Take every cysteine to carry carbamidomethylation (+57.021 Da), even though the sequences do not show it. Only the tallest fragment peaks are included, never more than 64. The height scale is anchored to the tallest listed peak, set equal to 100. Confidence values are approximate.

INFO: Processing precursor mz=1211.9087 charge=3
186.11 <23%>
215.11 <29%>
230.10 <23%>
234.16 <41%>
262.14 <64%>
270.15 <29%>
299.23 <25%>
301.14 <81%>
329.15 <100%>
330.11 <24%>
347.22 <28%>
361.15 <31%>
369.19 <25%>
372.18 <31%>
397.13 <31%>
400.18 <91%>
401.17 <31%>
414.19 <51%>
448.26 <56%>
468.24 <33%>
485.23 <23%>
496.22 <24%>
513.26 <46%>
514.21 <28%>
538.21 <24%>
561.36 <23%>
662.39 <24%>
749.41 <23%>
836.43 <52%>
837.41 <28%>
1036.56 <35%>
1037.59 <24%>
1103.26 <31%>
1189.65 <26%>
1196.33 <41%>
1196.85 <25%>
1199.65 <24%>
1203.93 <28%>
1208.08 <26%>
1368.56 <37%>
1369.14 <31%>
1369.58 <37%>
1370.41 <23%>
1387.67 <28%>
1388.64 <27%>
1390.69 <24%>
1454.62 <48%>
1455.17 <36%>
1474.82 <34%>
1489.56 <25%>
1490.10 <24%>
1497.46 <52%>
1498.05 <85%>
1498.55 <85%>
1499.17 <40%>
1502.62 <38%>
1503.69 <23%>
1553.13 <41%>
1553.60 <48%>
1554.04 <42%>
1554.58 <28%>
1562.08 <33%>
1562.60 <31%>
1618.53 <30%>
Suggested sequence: VDNALQSGNSQESVTE[+14.0157]QDSKDSTYSLSSTLTLSK, probability 60% / VDNALQSGNSQESVTEQD[+14.0157]SKDSTYSLSSTLTLSK, probability 10% / VDNALQSGNSQESVTEQDSK[+14.0157]DSTYSLSSTLTLSK, probability 5% / VDNALQSGNSQE[+14.0157]SVTEQDSKDSTYSLSSTLTLSK, probability 5%
Same sequence; the site is what is uncertain.
Neutral mass: 3632.704 Da
Fragment ions under the best match: b3 at 329.15, b4 at 400.18, a3 at 301.14, y4 at 448.26, y28(2+) at 1497.46, y8 at 836.43, b5 at 513.26, y22(2+) at 1196.33, y2 at 234.16, y14 at 1502.62, y25(2+) at 1368.56, y10 at 1036.56, b4 13C at 401.17, y20(2+) at 1103.26, b2 at 215.11, y3 at 347.22, y13 at 1387.67, y8 13C at 837.41, y13 13C at 1388.64, b5-NH3 at 496.22, y11 at 1199.65, y10 13C at 1037.59, b26-H2O(2+) at 1390.69, y6 at 662.39, a5 at 485.23, y7 at 749.41, y14 13C at 1503.69, y5 at 561.36

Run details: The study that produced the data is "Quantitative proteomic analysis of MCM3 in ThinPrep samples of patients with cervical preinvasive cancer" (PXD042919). Origin (species): Homo sapiens. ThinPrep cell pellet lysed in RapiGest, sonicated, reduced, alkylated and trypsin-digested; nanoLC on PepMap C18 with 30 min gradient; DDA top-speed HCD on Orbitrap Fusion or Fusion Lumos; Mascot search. Experimental condition: material: cervical cytology cells (ThinPrep liquid-based sample); method: Orbitrap Fusion Lumos, DDA. Proteins were digested with trypsin. Low-resolution MS/MS; allow 0.5 m/z on fragment masses.